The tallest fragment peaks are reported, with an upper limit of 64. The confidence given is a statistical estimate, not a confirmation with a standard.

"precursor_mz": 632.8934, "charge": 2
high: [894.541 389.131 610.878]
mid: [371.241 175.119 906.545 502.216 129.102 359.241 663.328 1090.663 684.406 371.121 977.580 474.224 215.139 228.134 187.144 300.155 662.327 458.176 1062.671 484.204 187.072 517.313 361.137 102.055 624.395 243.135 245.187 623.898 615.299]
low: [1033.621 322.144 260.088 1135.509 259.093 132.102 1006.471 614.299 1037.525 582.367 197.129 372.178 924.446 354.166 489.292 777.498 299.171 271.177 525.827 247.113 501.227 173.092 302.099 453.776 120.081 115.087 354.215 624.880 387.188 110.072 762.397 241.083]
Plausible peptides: {"TLRPLPVEAIR": "confident"}
Modified residues: none
Calculated mass: 1263.7663 Da
Mass error: +4.7 ppm
Share of listed intensity explained: 44%
Backbone bonds with an ion: 8 of 10
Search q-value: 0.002
Source protein: 2-oxoglutarate ferredoxin oxidoreductase subunit alpha (SAMN02745219_02100, A0A1M6HUB1)
Residues: 294-304
Residues whose order the peaks leave open: P4-L5, P6-V7
Ion assignments: 894.541 y8, 371.241 b3, 175.119 y1, 906.545 b8, 359.241 y3, 1090.663 b10, 684.406 y6, 977.580 b9, 215.139 b2, 187.144 a2, 300.155 VEA internal, 1062.671 a10, 517.313 y9-17^2, 102.055 immonium E, 1033.621 y9-17, 582.367 y10^2, 197.129 b2-18, 489.292 b9^2, 777.498 b7, 271.177 y2-17, 525.827 y9^2, 453.776 b8^2, 354.215 b3-17

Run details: Experimental condition: organism: Desulfofundulus kuznetsovii; strain: TPOSR; material: cells; genotype: wild type; treatment: electron donor: lactate (control); dose: 20 mM; time: mid-exponential phase; setting: 55 °C. The peptides result from digestion with trypsin. How were the spectra acquired? On Orbitrap Exploris 480, using HCD.